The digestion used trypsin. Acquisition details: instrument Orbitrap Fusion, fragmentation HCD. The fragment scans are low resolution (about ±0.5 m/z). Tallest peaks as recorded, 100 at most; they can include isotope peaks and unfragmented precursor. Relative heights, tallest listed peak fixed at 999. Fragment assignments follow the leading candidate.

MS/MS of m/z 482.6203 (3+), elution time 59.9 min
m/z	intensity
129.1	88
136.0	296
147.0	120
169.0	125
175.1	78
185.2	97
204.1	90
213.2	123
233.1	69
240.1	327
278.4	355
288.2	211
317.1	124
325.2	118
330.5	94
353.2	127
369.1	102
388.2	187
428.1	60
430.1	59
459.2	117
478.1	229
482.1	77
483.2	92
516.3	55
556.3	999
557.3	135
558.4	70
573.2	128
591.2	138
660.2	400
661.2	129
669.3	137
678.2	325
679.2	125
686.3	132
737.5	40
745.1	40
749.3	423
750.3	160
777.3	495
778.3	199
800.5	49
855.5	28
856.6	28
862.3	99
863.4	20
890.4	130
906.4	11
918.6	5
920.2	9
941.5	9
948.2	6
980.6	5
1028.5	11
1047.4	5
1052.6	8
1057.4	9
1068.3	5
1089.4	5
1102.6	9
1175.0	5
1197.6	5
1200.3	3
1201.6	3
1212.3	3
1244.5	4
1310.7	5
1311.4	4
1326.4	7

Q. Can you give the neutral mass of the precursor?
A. Mass (neutral) 1444.839 Da, computed as (m/z − 1.00728) × 3.

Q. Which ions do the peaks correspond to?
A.
  129.1 a1 or y1-H2O
  136.0 imm Y
  147.0 y1
  204.1 y2 or b3²⁺
  240.1 b4²⁺
  278.4 y6²⁺
  317.1 y3
  388.2 y4
  428.1 y9²⁺
  459.2 y5
  478.1 b4
  556.3 y6
  557.3 y6 13C
  573.2 b5-H2O
  591.2 b5
  660.2 b6-H2O
  669.3 y7
  678.2 b6
  679.2 b6 13C
  777.3 b7
  778.3 b7 13C
  855.5 y9
  890.4 b8

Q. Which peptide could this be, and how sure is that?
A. RYSALSVIPAALGK
Certainty: 0.99
Other possibilities: none in contention

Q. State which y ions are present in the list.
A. y1, y3, y4, y5, y6, y7 and y9.

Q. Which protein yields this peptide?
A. Prostamide/prostaglandin F synthase (prxl2b, Q6AZG8), residues 107 to 120.